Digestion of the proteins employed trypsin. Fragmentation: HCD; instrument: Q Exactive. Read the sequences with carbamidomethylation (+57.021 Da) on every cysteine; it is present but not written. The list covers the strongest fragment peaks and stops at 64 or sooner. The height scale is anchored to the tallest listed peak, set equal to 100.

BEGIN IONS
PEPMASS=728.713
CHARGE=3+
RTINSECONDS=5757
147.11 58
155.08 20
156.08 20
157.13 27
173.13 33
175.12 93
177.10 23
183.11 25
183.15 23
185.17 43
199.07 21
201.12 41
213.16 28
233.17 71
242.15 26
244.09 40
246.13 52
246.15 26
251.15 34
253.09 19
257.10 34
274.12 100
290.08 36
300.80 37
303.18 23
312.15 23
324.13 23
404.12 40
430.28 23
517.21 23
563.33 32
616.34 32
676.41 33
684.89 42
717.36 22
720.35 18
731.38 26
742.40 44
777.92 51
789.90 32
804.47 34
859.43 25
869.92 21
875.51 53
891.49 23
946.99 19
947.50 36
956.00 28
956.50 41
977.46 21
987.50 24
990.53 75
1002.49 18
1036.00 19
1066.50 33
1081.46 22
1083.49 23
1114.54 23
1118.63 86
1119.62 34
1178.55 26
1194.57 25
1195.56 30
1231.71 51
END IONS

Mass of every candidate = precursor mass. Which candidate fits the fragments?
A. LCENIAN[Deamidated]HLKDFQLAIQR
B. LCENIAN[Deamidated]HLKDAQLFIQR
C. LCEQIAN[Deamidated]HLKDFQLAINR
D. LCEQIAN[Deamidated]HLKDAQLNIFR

Which one? B, LCENIAN[Deamidated]HLKDAQLFIQR. Matched ions (b and y): 15 for A, 18 for B, 4 for C and 4 for D.

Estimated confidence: 99%
Explained peaks:
y(1): 175.12
y(2): 303.18
y(4): 563.33
y(5): 676.41
y(6): 804.47
y(7): 875.51
y(8): 990.53
y(9): 1118.63
y(10): 1231.71
y(11)++: 684.89
y(12)++: 742.40
y(13)++: 777.92
y(15)++: 891.49
y(16)++: 956.00
b(2): 274.12
b(4): 517.21
b(9): 1066.50
b(10): 1194.57
y(16)-H2O++: 946.99
y(16)-NH3++: 947.50
a(2): 246.13
internal-QL: 242.15
internal-EN: 244.09
internal-HL: 251.15
internal-N[Deamidated]H: 253.09
internal-CE: 290.08
internal-AN[Deamidated]H: 324.13
internal-CEN: 404.12
y(16)++ 13C: 956.50